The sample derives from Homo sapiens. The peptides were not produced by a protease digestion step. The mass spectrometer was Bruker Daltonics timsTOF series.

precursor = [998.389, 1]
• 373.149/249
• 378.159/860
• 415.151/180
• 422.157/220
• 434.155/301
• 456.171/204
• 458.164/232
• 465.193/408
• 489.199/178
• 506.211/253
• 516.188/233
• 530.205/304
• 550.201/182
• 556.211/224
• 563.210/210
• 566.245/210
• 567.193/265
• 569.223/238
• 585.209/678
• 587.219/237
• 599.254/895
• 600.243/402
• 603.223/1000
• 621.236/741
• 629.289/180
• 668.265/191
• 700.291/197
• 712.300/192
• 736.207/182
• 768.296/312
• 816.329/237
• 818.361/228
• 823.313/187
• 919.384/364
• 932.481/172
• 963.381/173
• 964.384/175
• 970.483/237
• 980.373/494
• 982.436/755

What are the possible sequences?
1. TESDTSPDF	0.99

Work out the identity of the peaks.
y3 at 378.159, y4 at 465.193, y5 at 566.245, y7 at 768.296, b6 at 621.236, b4-H2O at 415.151, b5-H2O at 516.188, b6-H2O at 603.223, b7-H2O at 700.291, parent-H2O at 980.373